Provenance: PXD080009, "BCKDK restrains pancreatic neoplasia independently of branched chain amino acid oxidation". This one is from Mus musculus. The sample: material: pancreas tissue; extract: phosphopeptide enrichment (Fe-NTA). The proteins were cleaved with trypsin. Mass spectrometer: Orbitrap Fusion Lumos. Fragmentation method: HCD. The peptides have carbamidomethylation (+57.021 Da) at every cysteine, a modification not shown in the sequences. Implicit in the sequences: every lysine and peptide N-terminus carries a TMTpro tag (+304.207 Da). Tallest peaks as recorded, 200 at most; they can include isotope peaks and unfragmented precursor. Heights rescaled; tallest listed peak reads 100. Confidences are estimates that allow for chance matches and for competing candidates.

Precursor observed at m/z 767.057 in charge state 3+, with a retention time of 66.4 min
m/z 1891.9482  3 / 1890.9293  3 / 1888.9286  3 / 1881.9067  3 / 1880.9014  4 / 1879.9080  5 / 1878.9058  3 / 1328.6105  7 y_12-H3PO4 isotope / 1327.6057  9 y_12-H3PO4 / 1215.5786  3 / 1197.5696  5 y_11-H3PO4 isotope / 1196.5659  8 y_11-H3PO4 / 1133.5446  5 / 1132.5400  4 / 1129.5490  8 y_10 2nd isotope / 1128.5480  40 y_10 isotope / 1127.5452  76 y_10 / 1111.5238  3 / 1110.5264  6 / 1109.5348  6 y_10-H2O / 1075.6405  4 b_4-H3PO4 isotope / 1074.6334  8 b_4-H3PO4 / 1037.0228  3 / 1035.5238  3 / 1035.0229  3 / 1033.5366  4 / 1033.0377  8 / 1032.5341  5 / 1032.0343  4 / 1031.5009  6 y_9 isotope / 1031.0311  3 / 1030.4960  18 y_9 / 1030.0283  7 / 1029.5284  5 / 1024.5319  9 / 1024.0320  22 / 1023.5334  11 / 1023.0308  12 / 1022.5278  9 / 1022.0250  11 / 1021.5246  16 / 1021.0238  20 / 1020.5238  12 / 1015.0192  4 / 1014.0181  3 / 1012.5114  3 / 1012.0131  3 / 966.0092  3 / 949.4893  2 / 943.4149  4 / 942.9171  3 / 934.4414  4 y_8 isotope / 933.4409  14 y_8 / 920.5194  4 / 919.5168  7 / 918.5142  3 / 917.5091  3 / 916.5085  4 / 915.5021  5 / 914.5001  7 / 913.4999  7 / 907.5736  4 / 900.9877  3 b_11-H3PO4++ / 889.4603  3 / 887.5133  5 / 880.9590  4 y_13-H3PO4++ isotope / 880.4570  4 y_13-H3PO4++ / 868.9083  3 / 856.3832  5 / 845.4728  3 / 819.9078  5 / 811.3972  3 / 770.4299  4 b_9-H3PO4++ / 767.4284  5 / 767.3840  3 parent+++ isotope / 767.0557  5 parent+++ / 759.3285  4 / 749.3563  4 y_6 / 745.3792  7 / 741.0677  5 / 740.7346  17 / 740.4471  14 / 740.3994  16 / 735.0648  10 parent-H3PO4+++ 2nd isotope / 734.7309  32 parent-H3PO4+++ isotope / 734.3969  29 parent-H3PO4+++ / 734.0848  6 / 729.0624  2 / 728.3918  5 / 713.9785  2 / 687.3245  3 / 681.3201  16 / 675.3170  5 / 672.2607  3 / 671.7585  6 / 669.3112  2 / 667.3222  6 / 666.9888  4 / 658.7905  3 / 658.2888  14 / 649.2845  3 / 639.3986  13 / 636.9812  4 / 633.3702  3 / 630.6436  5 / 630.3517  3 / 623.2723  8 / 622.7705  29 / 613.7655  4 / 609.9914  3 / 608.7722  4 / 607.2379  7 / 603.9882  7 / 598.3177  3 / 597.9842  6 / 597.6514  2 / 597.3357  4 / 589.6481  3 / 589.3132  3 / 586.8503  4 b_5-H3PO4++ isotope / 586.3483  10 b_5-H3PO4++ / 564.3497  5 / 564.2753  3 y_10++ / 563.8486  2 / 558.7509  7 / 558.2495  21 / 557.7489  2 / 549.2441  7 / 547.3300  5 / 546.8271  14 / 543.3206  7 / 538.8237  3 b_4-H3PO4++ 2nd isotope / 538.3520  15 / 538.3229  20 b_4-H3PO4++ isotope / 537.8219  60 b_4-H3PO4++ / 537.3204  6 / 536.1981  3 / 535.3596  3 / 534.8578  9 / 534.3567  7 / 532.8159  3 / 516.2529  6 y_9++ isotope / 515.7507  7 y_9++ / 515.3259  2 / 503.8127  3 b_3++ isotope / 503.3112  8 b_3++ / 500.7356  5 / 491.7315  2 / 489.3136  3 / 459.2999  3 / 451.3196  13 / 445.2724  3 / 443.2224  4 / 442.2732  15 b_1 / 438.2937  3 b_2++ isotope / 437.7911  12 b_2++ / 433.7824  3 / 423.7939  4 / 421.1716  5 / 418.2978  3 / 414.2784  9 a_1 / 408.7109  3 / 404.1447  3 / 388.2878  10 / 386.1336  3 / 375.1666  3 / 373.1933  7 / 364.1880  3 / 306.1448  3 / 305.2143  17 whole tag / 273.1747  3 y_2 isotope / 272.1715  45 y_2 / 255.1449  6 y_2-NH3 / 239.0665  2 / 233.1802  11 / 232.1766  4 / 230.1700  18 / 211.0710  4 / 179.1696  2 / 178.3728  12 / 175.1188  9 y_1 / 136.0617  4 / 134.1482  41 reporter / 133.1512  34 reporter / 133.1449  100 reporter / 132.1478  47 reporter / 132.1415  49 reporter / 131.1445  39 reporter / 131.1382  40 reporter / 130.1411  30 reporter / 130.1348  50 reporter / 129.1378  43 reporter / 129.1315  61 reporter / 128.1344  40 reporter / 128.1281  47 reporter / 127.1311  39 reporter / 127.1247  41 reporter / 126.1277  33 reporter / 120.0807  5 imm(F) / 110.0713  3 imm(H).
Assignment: HKMS(ph)PPPSSFNEPR (confident, 99%)
Modified residues: phosphorylation on S4 | Molecular formula: C86[13C]14H158N23[15N]4O30PS | Explained intensity: 61% | Backbone bonds with an ion: 9 of 13 | Precursor neutral mass: 2298.149 Da | Stretches of unproven order: P7-S8, S9-E12